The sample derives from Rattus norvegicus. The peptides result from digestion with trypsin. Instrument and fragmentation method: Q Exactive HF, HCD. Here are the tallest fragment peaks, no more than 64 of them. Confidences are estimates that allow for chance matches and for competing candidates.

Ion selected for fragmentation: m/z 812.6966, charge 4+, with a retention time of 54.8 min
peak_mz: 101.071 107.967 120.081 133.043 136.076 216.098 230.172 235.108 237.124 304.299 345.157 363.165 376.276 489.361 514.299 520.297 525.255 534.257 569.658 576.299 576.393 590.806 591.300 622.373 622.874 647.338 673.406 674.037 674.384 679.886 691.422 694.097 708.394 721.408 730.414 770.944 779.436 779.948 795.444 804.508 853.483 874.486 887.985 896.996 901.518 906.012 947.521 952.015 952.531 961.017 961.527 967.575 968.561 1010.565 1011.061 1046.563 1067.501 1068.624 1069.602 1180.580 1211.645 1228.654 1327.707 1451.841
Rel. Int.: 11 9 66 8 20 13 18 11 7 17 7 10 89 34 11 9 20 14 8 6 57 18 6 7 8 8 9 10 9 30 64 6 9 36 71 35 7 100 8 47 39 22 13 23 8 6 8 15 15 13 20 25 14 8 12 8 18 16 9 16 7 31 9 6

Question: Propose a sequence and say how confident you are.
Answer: [+229.1629]-K[+229.1629]VNAEGSVDTVFSQVC[+57.0215]TYLDSLK[+229.1629]
Probability correct: 99%
Other candidates: -

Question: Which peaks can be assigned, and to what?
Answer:
- b11++, 779.95
- y1, 376.28
- b10++, 730.41
- Imm-F, 120.08
- y4, 691.42
- y3, 576.39
- y5, 804.51
- b12++, 853.48
- b10-H2O++, 721.41
- b11-H2O++, 770.94
- y2, 489.36
- y8, 1228.65
- b9++, 679.89
- y6, 967.58
- b13++, 897.00
- b14++ isotope, 961.53
- Imm-Y, 136.08
- cleaved tag, 230.17
- y7, 1068.62
- y19-NH3++, 1180.58
- b14-NH3++, 952.53
- b14-H2O++, 952.02
- int(SQ), 216.10
- b13-H2O++, 887.99
- b14++, 961.02
- b15++ isotope, 1011.06
- Imm-Q, 101.07
- int(FS), 235.11
- int(FSQ), 363.17
- y4-NH3, 674.38
- y9, 1327.71
- y4-H2O, 673.41
- b15++, 1010.57
- b8++ isotope, 622.87
- Imm-C(cam), 133.04
- b8++, 622.37
- int(FSQ-H2O), 345.16

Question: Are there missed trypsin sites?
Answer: 1 left uncut: after K1.